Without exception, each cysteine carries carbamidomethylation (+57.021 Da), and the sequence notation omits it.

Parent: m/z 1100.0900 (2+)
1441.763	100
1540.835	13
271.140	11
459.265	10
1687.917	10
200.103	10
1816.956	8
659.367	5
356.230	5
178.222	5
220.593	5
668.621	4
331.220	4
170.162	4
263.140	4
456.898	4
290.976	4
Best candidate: AQALQFVPETQVSLLDNGLR (probable)
Chemical formula: C97H159N27O31
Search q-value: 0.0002
Protein match: Cytochrome b-c1 complex subunit 1, mitochondrial (UQCRC1, P31930)
Residues: 39-58
Annotated peaks: b2 at 200.10, b3 at 271.14, y4 at 459.27, y13 at 1441.76, y14 at 1540.84

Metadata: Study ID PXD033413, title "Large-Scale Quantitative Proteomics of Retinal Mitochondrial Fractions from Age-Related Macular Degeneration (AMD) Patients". Organism: Homo sapiens. Protein digestion was performed with trypsin. Run on Orbitrap Fusion Lumos.